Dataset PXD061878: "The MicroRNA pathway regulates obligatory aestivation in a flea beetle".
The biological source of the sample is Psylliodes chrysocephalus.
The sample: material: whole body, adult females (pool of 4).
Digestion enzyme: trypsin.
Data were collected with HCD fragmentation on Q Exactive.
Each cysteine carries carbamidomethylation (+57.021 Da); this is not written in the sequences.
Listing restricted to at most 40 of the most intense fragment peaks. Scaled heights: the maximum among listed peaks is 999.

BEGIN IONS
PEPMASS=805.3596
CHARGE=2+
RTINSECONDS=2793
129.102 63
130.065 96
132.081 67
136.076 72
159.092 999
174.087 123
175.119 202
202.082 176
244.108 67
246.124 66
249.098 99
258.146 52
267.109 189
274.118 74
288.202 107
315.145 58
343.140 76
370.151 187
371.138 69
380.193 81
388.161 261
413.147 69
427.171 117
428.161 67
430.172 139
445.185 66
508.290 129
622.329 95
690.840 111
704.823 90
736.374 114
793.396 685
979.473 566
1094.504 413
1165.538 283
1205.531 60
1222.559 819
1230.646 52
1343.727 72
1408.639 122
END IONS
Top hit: NSWGADWGNNGYIR
Conf.: 0.99
Theoretical neutral mass: 1608.7070 Da; Intensity explained: 86%; Bonds covered: 11 of 13; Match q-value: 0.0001; Organism: Psylliodes chrysocephalus
Assigned peaks: 136.08 = immonium Y | 159.09 = immonium W | 174.09 = a2 | 175.12 = y1 | 202.08 = b2 | 244.11 = internal WG | 246.12 = internal SW-CO | 274.12 = internal SW | 288.20 = y2 | 315.15 = internal WGA | 370.15 = b3-H2O | 371.14 = b3-NH3 | 388.16 = b3 | 427.17 = b4-H2O | 428.16 = b4-NH3 | 430.17 = internal WGAD | 445.19 = b4 | 508.29 = y4 | 622.33 = y5 | 704.82 = y12++ | 736.37 = y6 | 793.40 = y7 | 979.47 = y8 | 1094.50 = y9 | 1165.54 = y10 | 1205.53 = y11-NH3 | 1222.56 = y11 | 1408.64 = y12